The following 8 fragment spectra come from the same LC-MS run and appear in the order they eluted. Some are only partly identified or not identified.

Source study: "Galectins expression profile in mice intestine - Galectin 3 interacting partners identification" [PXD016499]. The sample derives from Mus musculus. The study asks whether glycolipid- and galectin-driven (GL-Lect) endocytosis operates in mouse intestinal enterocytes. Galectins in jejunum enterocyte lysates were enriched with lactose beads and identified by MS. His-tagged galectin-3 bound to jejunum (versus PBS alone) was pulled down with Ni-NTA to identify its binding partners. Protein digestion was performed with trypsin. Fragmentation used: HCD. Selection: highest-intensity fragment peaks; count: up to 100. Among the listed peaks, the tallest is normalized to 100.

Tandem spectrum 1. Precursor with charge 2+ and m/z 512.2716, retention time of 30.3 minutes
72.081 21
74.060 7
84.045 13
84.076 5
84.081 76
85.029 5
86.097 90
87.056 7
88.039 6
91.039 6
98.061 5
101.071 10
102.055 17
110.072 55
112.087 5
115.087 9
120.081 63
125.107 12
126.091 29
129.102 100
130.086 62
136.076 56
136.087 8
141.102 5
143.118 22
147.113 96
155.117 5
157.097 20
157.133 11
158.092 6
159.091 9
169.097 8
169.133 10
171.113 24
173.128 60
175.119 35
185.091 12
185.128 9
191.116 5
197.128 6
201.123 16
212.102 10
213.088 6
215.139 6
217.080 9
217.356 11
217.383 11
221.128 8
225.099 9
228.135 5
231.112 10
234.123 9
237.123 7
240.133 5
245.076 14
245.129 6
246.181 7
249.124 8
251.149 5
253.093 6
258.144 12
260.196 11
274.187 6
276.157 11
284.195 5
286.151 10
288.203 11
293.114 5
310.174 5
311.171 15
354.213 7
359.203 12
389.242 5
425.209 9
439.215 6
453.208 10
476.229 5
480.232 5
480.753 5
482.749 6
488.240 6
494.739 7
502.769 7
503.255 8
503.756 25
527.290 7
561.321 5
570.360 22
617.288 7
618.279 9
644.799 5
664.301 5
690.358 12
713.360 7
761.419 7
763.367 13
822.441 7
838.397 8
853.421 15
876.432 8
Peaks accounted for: 147.113 -> y1 +K, 276.157 -> y2 +E, 389.242 -> y3 +L, 561.321 -> y5 +AT, 690.358 -> y6 +E, 853.421 -> y7 +Y, 171.113 -> b1 +[Acetyl]-K, 439.215 -> b7++, 129.102 -> y1-H2O, 130.086 -> y1-NH3, 258.144 -> y2-H2O, 617.288 -> b5-H2O, 618.279 -> b5-NH3, 143.118 -> a1, 503.756 -> precursor-NH3++, 74.060 -> imm(T), 84.045 -> imm(E-H2O), 84.081 -> imm(K-NH3), 86.097 -> imm(L/I), 102.055 -> imm(E), 136.076 -> imm(Y)
Possible sequences:
- [Acetyl]-KYEATLEK: fairly high, 90%
Calculated monoisotopic mass: 1022.5284 Da | Precursor error: +0.2 ppm | From protein: Albumin (Alb, P07724) | Stretches of unproven order: A4-T5

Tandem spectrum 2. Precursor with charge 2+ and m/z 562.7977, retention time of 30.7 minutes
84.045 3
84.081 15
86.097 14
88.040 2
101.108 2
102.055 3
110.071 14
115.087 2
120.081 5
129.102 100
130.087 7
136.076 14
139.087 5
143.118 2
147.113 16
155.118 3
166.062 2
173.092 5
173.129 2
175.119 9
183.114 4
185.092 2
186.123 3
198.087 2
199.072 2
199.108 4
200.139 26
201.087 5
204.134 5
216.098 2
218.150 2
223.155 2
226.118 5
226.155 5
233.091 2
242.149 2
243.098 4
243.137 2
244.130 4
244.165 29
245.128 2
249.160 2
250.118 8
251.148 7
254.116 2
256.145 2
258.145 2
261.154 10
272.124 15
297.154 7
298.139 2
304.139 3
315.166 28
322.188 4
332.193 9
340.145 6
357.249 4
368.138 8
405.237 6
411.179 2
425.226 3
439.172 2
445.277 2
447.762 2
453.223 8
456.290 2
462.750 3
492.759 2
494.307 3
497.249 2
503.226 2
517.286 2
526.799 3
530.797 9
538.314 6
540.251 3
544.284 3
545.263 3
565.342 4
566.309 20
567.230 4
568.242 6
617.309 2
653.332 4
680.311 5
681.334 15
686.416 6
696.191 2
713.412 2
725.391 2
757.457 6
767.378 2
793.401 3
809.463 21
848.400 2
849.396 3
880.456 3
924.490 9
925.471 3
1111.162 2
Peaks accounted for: 147.113 -> y1 +K, 204.134 -> y2 +G, 261.154 -> y3 +G, 332.193 -> y4 +A, 445.277 -> y5 +I, 686.416 -> y8 +GAI, 757.457 -> y9 +A, 447.762 -> y10++ +H, 368.138 -> b3 +[Acetyl]-MGH, 439.172 -> b4 +A, 567.230 -> b6 +GA, 680.311 -> b7 +I, 793.401 -> b8 +I, 129.102 -> y1-H2O, 130.087 -> y1-NH3, 186.123 -> y2-H2O, 244.130 -> y3-NH3, 315.166 -> y4-NH3, 340.145 -> a3, 411.179 -> a4, 242.149 -> GAI internal, 84.081 -> imm(K-NH3), 86.097 -> imm(L/I), 101.108 -> imm(K), 110.071 -> imm(H)
Possible sequences:
- [Acetyl]-MGHAGAIIAGGK: fairly high, 85%
Calculated monoisotopic mass: 1123.5808 Da | Precursor error: +0.0 ppm | From protein: Succinate--CoA ligase [ADP/GDP-forming] subunit alpha, mitochondrial (Suclg1, Q9WUM5) | Stretches of unproven order: M1-G2, G5-A6

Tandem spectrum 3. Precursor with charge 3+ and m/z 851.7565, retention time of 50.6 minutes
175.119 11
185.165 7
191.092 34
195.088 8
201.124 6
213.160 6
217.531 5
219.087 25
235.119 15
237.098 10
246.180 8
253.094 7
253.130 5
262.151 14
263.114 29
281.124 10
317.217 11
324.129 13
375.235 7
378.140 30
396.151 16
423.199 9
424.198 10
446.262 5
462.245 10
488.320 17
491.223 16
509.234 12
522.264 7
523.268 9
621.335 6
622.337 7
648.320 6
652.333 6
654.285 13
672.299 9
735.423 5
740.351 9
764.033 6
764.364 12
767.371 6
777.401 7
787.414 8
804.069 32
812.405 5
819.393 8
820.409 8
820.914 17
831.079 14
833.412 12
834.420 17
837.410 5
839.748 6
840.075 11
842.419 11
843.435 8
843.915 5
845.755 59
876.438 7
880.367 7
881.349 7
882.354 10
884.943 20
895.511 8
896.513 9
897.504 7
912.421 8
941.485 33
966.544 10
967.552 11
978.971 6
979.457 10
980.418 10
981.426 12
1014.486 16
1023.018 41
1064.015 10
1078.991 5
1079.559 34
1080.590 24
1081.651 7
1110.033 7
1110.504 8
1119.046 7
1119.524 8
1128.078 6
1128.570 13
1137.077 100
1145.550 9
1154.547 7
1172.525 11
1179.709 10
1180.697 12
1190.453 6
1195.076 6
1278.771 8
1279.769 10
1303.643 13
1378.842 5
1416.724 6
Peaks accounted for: 246.180 -> y2 +VK, 317.217 -> y3 +A, 446.262 -> y4 +E, 1303.643 -> y11, 652.333 -> y11++, 1416.724 -> y12 +I, 777.401 -> y13++ +H, 820.914 -> y14++ +S, 884.943 -> y15++ +Q, 941.485 -> y16++ +I, 1023.018 -> y17++ +Y, 1079.559 -> y18++ +L, 1137.077 -> y19++ +D, 804.069 -> y20+++ +H, 281.124 -> b2 +[Acetyl]-TH, 396.151 -> b3 +D, 509.234 -> b4 +L, 672.299 -> b5 +Y, 1154.547 -> b19++, 812.405 -> y14-NH3++, 876.438 -> y15-NH3++, 1128.078 -> y19-H2O++, 1128.570 -> y19-NH3++, 263.114 -> b2-H2O, 378.140 -> b3-H2O, 491.223 -> b4-H2O, 654.285 -> b5-H2O, 767.371 -> b6-H2O, 1119.524 -> b9-H2O, 1110.033 -> b18-H2O++, 1110.504 -> b18-NH3++, 1145.550 -> b19-H2O++, 1195.076 -> b20-H2O++, 253.130 -> a2, 845.755 -> precursor-H2O+++, 201.124 -> IS internal, 253.094 -> HD internal
Possible sequences:
- [Acetyl]-THDLYIQSHISENREEIEAVK: medium, 80%

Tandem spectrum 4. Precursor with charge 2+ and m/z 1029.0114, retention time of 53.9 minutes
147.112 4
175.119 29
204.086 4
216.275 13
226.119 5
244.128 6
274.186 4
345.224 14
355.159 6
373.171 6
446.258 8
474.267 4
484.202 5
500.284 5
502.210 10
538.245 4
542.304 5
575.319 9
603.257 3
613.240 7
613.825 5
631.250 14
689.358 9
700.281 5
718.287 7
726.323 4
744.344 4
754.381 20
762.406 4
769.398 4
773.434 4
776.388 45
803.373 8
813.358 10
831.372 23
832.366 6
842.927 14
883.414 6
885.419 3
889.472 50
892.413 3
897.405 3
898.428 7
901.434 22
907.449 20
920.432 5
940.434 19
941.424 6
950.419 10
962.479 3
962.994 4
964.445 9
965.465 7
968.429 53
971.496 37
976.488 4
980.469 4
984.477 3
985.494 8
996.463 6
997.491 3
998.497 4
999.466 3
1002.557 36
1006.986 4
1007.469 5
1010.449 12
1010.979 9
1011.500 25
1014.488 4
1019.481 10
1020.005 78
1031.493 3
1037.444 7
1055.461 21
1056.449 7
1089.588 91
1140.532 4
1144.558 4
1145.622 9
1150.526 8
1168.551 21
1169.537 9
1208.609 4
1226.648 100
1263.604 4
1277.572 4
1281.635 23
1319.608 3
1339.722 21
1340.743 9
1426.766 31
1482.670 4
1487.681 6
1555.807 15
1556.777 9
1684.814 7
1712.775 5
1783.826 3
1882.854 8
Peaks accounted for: 175.119 -> y1 +R, 274.186 -> y2 +V, 345.224 -> y3 +A, 474.267 -> y4 +E, 575.319 -> y5 +T, 689.358 -> y6 +N, 776.388 -> y7 +S, 889.472 -> y8 +I, 1002.557 -> y9 +I, 1089.588 -> y10 +S, 1226.648 -> y11 +H, 613.825 -> y11++, 1339.722 -> y12 +L, 1426.766 -> y13 +S, 1555.807 -> y14 +E, 842.927 -> y15++ +E, 907.449 -> y16++ +E, 971.496 -> y17++ +K, 244.128 -> b2 +DK, 373.171 -> b3 +E, 502.210 -> b4 +E, 631.250 -> b5 +E, 718.287 -> b6 +S, 831.372 -> b7 +L, 968.429 -> b8 +H, 1055.461 -> b9 +S, 1168.551 -> b10 +I, 1281.635 -> b11 +I, 1783.826 -> b16, 892.413 -> b16++, 769.398 -> y14-H2O++, 226.119 -> b2-H2O, 355.159 -> b3-H2O, 484.202 -> b4-H2O, 613.240 -> b5-H2O, 700.281 -> b6-H2O, 813.358 -> b7-H2O, 950.419 -> b8-H2O, 1037.444 -> b9-H2O, 1150.526 -> b10-H2O, 883.414 -> b16-H2O++, 603.257 -> a5, 803.373 -> a7, 940.434 -> a8, 1020.005 -> precursor-H2O++
Possible sequences:
- DKEEESLHSIISNTEAVR: high, 99%
Calculated monoisotopic mass: 2056.0073 Da | Precursor error: +0.5 ppm | From protein: Heat shock protein 75 kDa, mitochondrial (Trap1, Q9CQN1) | Stretches of unproven order: none

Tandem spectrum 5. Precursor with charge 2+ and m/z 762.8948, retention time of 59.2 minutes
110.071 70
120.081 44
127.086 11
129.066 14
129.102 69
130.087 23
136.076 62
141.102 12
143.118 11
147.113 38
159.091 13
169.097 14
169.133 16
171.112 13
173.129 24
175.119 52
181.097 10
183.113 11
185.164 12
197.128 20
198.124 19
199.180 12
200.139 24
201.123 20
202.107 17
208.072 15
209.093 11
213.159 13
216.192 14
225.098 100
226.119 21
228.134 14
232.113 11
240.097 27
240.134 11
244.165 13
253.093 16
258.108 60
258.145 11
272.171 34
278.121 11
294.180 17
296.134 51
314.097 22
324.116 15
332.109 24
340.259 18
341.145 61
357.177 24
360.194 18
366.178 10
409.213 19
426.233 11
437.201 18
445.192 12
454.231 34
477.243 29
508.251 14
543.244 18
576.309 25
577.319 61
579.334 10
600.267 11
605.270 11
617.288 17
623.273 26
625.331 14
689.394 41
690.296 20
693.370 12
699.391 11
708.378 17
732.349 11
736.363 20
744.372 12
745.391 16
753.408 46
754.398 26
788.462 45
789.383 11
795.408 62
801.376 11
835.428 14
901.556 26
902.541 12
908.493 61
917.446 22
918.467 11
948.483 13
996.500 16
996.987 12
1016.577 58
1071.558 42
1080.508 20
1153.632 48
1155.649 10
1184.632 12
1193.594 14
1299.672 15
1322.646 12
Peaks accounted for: 175.119 -> y1 +R, 272.171 -> y2 +P, 579.334 -> y5 +GLH, 708.378 -> y6 +E, 795.408 -> y7 +S, 908.493 -> y8 +I, 1071.558 -> y9 +Y, 1184.632 -> y10 +L, 1299.672 -> y11 +D, 226.119 -> b2 +[Delta:H(2)C(2)]-QA, 341.145 -> b3 +D, 454.231 -> b4 +L, 617.288 -> b5 +Y, 209.093 -> b2-NH3, 324.116 -> b3-NH3, 437.201 -> b4-NH3, 600.267 -> b5-NH3, 127.086 -> a1, 198.124 -> a2, 426.233 -> a4, 110.071 -> imm(H), 136.076 -> imm(Y)
Possible sequences:
- [Delta:H(2)C(2)]-QADLYISEGLHPR: low, 60%

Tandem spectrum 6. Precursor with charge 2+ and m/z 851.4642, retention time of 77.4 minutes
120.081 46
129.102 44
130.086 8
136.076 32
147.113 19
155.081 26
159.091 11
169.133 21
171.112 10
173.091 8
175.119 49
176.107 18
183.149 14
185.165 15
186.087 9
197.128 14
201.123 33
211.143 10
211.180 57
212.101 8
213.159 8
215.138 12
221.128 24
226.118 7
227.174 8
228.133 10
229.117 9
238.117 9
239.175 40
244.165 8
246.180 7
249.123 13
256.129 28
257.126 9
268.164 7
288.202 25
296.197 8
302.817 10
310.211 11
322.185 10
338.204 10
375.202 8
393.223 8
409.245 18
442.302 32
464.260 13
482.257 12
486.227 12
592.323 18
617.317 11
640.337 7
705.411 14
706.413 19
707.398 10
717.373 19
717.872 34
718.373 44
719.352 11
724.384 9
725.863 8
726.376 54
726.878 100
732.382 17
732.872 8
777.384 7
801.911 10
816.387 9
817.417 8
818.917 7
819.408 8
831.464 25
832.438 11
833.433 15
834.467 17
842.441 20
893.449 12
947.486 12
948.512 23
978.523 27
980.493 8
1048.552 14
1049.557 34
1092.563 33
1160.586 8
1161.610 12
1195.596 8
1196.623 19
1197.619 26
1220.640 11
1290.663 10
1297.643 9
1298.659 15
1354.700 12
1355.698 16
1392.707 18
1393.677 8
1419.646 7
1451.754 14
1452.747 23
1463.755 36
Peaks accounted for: 175.119 -> y1 +R, 288.202 -> y2 +L, 617.317 -> y5 +AEE, 718.373 -> y6 +T, 831.464 -> y7 +I, 978.523 -> y8 +F, 1092.563 -> y9 +N, 1220.640 -> y10 +K, 1392.707 -> y12 +GD, 1463.755 -> y13 +A, 732.382 -> y13++, 239.175 -> b2 +[Delta:H(2)C(2)]-VL, 310.211 -> b3 +A, 482.257 -> b5 +GD, 724.384 -> b7 +KN, 211.180 -> a2, 842.441 -> precursor-H2O++, 375.202 -> NFI internal, 120.081 -> imm(F)
Possible sequences:
- [Delta:H(2)C(2)]-VLAGDKNFITAEELR: medium, 75%

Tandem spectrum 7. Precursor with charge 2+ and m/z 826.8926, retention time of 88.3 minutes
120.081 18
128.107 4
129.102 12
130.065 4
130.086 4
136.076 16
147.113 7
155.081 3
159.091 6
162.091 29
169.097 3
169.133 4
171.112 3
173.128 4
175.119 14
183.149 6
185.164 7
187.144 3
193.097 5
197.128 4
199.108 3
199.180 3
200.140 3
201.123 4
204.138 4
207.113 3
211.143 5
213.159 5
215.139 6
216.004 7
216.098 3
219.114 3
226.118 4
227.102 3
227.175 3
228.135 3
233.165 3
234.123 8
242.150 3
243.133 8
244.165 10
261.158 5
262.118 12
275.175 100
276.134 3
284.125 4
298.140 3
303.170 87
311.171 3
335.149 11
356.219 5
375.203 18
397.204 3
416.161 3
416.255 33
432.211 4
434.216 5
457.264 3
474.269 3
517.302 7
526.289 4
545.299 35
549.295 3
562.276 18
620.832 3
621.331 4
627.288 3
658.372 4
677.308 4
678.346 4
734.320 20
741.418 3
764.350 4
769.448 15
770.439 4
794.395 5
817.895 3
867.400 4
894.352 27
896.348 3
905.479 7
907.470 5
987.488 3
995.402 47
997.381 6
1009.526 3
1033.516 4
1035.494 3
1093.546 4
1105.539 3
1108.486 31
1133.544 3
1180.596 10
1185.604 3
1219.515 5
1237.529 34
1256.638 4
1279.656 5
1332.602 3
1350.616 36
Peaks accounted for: 175.119 -> y1 +R, 335.149 -> y2 +C[Carbamidomethyl], 434.216 -> y3 +V, 562.276 -> y4 +Q, 677.308 -> y5 +D, 734.320 -> y6 +G, 894.352 -> y7 +C[Carbamidomethyl], 995.402 -> y8 +T, 1108.486 -> y9 +L, 1237.529 -> y10 +E, 1350.616 -> y11 +L, 303.170 -> b2 +[Delta:H(2)C(2)]-LY, 416.255 -> b3 +L, 545.299 -> b4 +E, 658.372 -> b5 +L, 1219.515 -> y10-H2O, 1332.602 -> y11-H2O, 741.418 -> b6-H2O, 275.175 -> a2, 517.302 -> a4, 817.895 -> precursor-H2O++, 187.144 -> LT-CO internal, 197.128 -> LT-H2O internal, 200.140 -> QV-CO internal, 215.139 -> LT internal, 228.135 -> QV internal, 243.133 -> LE internal, 356.219 -> LEL internal, 457.264 -> LELT internal, 136.076 -> imm(Y)
Possible sequences:
- [Delta:H(2)C(2)]-LYLELTC[Carbamidomethyl]GDQVC[Carbamidomethyl]R: fairly high, 85%
Calculated monoisotopic mass: 1651.7698 Da | Precursor error: +0.5 ppm | From protein: Retinol-binding protein 2 (Rbp2, Q08652) | Stretches of unproven order: L1-Y2

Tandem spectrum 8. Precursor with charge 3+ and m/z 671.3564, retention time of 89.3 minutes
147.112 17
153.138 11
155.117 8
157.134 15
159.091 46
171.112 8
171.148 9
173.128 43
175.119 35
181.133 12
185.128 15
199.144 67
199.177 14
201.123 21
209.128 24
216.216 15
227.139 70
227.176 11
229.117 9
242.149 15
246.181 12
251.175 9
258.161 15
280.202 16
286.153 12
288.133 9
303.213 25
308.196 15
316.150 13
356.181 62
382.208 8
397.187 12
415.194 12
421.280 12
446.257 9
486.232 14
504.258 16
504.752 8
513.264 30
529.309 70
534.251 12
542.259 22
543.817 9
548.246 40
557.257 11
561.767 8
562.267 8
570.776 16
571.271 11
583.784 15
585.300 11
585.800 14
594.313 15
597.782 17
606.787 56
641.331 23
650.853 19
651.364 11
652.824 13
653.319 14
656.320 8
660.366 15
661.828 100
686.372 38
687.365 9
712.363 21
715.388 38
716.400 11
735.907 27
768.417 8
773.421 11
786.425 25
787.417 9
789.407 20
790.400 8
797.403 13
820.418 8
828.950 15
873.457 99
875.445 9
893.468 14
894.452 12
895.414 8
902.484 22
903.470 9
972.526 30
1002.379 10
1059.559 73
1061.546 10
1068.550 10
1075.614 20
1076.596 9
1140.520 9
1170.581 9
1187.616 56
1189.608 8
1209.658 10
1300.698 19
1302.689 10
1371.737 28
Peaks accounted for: 175.119 -> y1 +R, 303.213 -> y2 +K, 529.309 -> y4 +PE, 715.388 -> y5 +W, 786.425 -> y6 +A, 873.457 -> y7 +S, 972.526 -> y8 +V, 1059.559 -> y9 +S, 1187.616 -> y10 +Q, 594.313 -> y10++, 1300.698 -> y11 +I, 650.853 -> y11++, 1371.737 -> y12 +A, 686.372 -> y12++, 735.907 -> y13++ +V, 828.950 -> y14++ +W, 893.468 -> y15++ +E, 227.139 -> b2 +[Acetyl]-LA, 356.181 -> b3 +E, 542.259 -> b4 +W, 641.331 -> b5 +V, 712.363 -> b6 +A, 768.417 -> y6-H2O, 1170.581 -> y10-NH3, 585.800 -> y10-NH3++, 209.128 -> b2-H2O, 199.144 -> a2, 157.134 -> AI-CO internal, 171.112 -> VA internal, 185.128 -> AI internal, 242.149 -> IQ internal, 258.161 -> WV-CO internal, 286.153 -> WV internal, 397.187 -> EWV-H2O internal, 415.194 -> EWV internal, 486.232 -> AEWV internal, 159.091 -> imm(W)
Possible sequences:
- [Acetyl]-LAEWVAIQSVSAWPEKR: medium, 75%